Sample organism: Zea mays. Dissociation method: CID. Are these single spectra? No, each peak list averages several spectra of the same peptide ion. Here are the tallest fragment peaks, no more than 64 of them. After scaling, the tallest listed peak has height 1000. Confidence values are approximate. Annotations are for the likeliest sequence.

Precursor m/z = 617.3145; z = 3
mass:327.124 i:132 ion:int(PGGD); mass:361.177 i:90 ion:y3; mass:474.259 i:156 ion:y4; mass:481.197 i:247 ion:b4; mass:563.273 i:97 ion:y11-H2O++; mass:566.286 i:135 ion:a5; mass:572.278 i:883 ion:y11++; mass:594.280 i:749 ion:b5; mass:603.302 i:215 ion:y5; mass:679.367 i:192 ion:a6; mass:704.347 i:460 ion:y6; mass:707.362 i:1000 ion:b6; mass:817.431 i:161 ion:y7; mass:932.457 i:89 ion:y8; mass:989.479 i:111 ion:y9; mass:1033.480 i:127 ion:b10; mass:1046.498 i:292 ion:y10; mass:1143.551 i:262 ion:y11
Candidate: HDLDLLPGGDLTEIGER
Est. probability: 0.99
PTMs: none
Chemical formula: C79H128N22O29
Theoretical neutral mass: 1848.9218 Da
Matched intensity: 100%
Backbone bonds with an ion: 11 of 16
Stretches of unproven order: H1-D4, G15-R17